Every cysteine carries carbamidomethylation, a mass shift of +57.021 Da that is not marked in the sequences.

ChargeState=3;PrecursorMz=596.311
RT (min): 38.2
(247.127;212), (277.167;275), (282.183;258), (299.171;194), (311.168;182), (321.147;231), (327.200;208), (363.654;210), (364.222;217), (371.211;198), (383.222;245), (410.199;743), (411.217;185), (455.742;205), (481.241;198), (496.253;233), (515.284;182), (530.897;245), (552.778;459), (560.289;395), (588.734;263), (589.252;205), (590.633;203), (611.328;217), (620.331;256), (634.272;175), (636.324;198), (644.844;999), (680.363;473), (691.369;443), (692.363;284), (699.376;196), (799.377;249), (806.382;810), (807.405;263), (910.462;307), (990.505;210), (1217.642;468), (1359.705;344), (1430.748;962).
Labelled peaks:
620.331 y6+
691.369 y7+ +A
806.382 y8+ +D
990.505 y10+ +AL
552.778 y11++ +N
1217.642 y12+ +I
644.844 y13++ +A
1359.705 y14+ +A
680.363 y14++
1430.748 y15+ +A
515.284 y16+++ +L
636.324 y13-NH3++
410.199 b5-H2O+
481.241 b6-H2O+
590.633 precursor-NH3+++
299.171 int AIN
Possible identities:
  EGGLAAAINALDAHGGPPR - high, 99%
Molecular formula: C76H123N25O25
Intensity explained: 56%
Bonds covered: 10 of 18
Protein: Phospholipase D (CCNA_00556, A0A0H3C739)
Position in protein: 426-444
Neutral mass: 1785.911 Da

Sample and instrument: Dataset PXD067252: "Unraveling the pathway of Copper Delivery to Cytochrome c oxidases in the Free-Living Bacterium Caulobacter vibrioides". Sample species: Caulobacter vibrioides NA1000. The proteins had been digested by trypsin. Instrument: timsTOF Pro.